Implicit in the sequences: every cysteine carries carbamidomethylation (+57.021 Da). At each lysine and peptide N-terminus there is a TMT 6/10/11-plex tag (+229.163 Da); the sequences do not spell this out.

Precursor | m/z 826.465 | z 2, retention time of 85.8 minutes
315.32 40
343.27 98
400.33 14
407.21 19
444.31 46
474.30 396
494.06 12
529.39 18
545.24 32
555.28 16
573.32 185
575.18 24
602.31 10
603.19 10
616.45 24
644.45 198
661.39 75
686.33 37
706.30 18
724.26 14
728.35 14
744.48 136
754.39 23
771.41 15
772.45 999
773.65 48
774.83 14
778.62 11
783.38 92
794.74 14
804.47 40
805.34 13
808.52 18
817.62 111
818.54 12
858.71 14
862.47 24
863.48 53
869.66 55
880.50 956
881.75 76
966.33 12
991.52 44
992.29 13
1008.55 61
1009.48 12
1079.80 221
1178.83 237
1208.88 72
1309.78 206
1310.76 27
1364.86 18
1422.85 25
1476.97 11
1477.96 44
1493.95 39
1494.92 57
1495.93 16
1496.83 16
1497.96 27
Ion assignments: a1+ = 315.32 | b1+ = 343.27 | b2+ = 444.31 | y4+ = 474.30 | a3+ = 545.24 | b3+ = 573.32 | a4+ = 616.45 | b4+ = 644.45 | y6+ = 686.33 | a5+ = 744.48 | b5-H2O+ = 754.39 | b5+ = 772.45 | b5+ iso1 = 773.65 | y7+ = 783.38 | precursor-H2O++ = 817.62 | y8-H2O+ = 862.47 | y8-NH3+ = 863.48 | b6+ = 869.66 | y8+ = 880.50 | y9-NH3+ = 991.52 | y9+ = 1008.55 | y9+ iso1 = 1009.48 | y10+ = 1079.80 | b9+ = 1178.83 | y11+ = 1208.88 | y12+ = 1309.78 | y12+ iso1 = 1310.76 | b12+ = 1477.96
Best candidate: ITEAQPPPDSVIR (confidence 0.99)
Mods: only the fixed ones | Elemental formula: C70[13C]4H123N18[15N]O23 | Calculated mass: 1650.9144 Da | Explained intensity: 86% | Cleavages seen: 9 of 12 | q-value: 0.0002 | Source protein: Phosphatidylserine decarboxylase proenzyme 3 (PAPYR_10209, A0ABQ8UDQ2) | Location: 28-40 | Taxon: Paratrimastix pyriformis | Measured neutral mass: 1650.915 Da

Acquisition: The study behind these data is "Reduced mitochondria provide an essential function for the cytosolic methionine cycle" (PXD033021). Species sampled: Paratrimastix pyriformis. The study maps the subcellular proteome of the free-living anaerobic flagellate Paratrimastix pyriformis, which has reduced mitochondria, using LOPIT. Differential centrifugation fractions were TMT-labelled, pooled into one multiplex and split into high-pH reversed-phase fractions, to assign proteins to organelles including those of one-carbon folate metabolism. The sample: material: cells; tmt channels: differential centrifugation subcellular fractions (LOPIT). Proteins were proteolysed with trypsin. MS instrument: Orbitrap Fusion | fragmentation: CID. Fragment m/z values are accurate only to about 0.5.